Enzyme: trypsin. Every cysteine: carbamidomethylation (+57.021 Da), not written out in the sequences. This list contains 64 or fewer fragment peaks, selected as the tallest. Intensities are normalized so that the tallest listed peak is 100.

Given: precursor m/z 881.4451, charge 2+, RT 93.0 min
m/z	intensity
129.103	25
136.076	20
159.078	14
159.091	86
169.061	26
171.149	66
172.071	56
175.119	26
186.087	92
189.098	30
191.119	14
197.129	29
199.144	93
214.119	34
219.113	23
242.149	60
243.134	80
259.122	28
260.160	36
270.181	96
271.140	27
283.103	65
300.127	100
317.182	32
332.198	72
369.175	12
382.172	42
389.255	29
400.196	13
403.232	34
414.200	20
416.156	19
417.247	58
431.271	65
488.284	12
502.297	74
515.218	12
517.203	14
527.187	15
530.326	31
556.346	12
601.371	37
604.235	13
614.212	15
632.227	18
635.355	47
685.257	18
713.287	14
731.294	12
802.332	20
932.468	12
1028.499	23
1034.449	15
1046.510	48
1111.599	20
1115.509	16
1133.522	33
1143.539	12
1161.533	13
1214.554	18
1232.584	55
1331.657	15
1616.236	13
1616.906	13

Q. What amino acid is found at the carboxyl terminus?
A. Leucine or isoleucine (L/I).

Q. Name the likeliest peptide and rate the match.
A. VVAFLASEDGGWVNGQI
How sure: almost certain
Other possibilities: -

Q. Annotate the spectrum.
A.
immonium W 159.091
a2 171.149
b2 199.144
y2-18 242.149
y2-17 243.134
y2 260.160
b3 270.181
internal VNG 271.140
internal NGQ 300.127
y3 317.182
internal AFL 332.198
a4 389.255
internal WVN 400.196
internal AFLA 403.232
y4-17 414.200
internal DGGW 416.156
b4 417.247
b5 530.326
b6 601.371
b9 932.468
b11-18 1028.499
b11 1046.510
y12-18 1214.554
b12 1232.584
b13 1331.657

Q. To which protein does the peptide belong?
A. Putative tetrahydroxynaphthalene reductase (teh, A7DWM4), residues 243 to 259.

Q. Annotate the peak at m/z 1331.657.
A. The peak at m/z 1331.657 is the ion b13, which here means the first 13 residues (VVAFLASEDGGWV), charge 1+.

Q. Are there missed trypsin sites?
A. The peptide contains none.